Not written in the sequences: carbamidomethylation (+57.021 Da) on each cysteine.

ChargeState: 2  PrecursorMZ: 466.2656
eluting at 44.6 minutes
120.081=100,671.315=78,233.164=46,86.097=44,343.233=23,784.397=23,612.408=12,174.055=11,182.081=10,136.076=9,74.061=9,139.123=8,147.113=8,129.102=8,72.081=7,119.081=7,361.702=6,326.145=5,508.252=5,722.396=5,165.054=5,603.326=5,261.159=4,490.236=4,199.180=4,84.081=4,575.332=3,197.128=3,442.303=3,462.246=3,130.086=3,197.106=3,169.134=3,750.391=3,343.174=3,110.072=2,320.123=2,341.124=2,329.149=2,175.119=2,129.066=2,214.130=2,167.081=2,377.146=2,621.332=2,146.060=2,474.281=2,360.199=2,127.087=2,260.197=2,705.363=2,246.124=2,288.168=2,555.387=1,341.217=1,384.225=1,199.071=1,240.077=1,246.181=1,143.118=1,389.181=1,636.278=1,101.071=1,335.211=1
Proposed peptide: TW[Dioxidation]GLVPVK (prob. 0.75); else something else (prob. 0.25)
Peak identities: 72.08 is Imm-V; 74.06 is a1; 84.08 is Imm-K-NH3; 86.10 is Imm-L/I; 129.10 is y1-H2O; 130.09 is y1-NH3; 147.11 is y1; 246.18 is y2; 320.12 is b2; 343.23 is y3; 377.15 is b3; 389.18 is internal-W[Dioxidation]GL; 442.30 is y4; 555.39 is y5; 612.41 is y6

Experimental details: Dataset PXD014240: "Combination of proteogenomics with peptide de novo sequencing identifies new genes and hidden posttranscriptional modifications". The specimen is from Sordaria macrospora. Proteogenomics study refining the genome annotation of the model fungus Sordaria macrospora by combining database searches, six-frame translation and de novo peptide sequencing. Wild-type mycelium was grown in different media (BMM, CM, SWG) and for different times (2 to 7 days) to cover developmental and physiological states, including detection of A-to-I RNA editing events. Sample details: strain: R19027 (wild type); genotype: wild type; genome: PRJNA391581; material: mycelium; time: 7 days; medium: BMM liquid medium; method: trypsin digestion, pH 8. Protease: trypsin.